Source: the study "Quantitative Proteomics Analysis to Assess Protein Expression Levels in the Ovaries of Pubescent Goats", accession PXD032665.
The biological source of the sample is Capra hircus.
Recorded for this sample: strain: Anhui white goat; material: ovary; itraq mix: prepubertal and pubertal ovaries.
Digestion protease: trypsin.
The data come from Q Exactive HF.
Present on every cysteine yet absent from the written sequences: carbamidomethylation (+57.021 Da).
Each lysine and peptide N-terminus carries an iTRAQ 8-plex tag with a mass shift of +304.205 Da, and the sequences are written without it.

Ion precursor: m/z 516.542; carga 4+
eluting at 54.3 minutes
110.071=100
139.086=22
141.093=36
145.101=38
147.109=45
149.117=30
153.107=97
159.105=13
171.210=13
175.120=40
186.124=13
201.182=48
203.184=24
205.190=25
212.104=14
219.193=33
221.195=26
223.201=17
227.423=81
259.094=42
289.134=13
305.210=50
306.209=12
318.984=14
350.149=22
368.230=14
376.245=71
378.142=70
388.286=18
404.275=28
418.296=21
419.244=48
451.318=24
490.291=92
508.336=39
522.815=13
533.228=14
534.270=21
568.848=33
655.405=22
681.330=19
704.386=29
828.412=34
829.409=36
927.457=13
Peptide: ANVDKVFFDLMR [very strong]
Mods: only the fixed ones; Elemental formula: C80[13C]14H151N23[15N]2O24S; Calculated monoisotopic mass: 2062.1495 Da; Explained intensity: 32%; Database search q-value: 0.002; Observed mass: 2062.139 Da
Peaks accounted for: y1 at 175.12, y2-NH3 at 289.13, tag ion at 305.21, b1 at 376.25, y3 at 419.24, b2 at 490.29, y4 at 534.27, b5 2+ at 568.85, y5 at 681.33, b4 at 704.39, y6 at 828.41, y6 isotope at 829.41